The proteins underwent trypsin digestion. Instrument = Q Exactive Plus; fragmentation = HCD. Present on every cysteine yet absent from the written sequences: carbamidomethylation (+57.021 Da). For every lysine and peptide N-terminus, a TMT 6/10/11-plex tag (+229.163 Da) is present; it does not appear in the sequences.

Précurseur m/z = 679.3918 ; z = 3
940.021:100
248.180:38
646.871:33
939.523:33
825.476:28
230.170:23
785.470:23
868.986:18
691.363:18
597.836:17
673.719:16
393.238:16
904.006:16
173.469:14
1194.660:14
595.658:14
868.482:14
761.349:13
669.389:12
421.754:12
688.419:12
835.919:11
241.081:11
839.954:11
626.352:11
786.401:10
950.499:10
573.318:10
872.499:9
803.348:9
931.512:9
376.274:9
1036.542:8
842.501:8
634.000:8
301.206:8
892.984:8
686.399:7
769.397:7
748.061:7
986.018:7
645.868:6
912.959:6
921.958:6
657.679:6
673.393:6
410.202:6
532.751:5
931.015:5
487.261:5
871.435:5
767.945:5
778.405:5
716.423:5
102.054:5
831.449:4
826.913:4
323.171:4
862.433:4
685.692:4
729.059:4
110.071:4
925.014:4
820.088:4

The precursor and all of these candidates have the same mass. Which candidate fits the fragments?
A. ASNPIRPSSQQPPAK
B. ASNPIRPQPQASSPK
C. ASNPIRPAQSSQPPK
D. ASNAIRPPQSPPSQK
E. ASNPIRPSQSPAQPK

The peptide is ASNAIRPPQSPPSQK (D).

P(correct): 99%
Peak identities:
376.274 → y(1)
688.419 → y(4)
785.470 → y(5)
393.238 → y(5)++
872.499 → y(6)
1194.660 → y(9)
597.836 → y(9)++
767.945 → y(12)++
868.482 → y(14)++
301.206 → b(1)
573.318 → b(4)
686.399 → b(5)
842.501 → b(6)
421.754 → b(6)++
626.352 → b(10)++
825.476 → b(6)-NH3
673.393 → precursor-H2O+++
673.719 → precursor-NH3+++
323.171 → PPQ internal
410.202 → PPQS internal
230.170 → tag ion
868.986 → y(14)++ isotope